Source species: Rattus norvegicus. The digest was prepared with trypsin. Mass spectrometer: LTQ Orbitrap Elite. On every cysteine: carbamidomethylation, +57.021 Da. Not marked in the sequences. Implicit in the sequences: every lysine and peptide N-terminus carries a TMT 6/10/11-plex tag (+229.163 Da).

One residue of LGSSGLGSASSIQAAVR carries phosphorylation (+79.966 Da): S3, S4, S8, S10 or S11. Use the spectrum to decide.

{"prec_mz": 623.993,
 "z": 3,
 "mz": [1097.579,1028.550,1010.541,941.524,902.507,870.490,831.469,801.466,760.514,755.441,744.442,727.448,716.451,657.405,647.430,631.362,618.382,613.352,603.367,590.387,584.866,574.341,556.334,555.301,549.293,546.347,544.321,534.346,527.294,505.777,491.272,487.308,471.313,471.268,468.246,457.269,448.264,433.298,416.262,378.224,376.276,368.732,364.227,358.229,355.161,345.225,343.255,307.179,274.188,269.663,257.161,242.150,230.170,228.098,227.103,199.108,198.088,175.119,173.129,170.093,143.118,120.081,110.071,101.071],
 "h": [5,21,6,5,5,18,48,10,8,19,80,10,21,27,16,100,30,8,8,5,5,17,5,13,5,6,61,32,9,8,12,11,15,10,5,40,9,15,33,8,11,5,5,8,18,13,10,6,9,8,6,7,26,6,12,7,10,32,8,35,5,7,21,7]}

There is a fit between y8 at 831.469 and y9 at 902.507 and S8, and none between y8 at 831.469 and y9 at 902.507 and S10. The observation of y8 at 831.469 and y9 at 902.507 is consistent with S8 and inconsistent with S11. Judged by b4 at 574.341, b5 at 631.362 and b7 at 801.466, the fit is to S8 and not to S4. site: S8 | peptide: LGSSGLGS[Phospho]ASSIQAAVR.

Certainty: 99%
Labelled peaks: 101.071 [immonium Q] | 175.119 [y1] | 230.170 [whole tag] | 242.150 [internal-IQ] | 257.161 [y2-NH3] | 274.188 [y2] | 343.255 [b1] | 345.225 [y3] | 416.262 [y4] | 487.308 [b3] | 527.294 [y5-NH3] | 544.321 [y5] | 546.347 [a4] | 556.334 [b4-H2O] | 574.341 [b4] | 603.367 [a5] | 613.352 [b5-H2O] | 631.362 [b5] | 657.405 [y6] | 716.451 [a6] | 744.442 [b6] | 801.466 [b7] | 831.469 [y8] | 870.490 [b8-H3PO4] | 902.507 [y9] | 941.524 [b9-H3PO4] | 1028.550 [b10-H3PO4]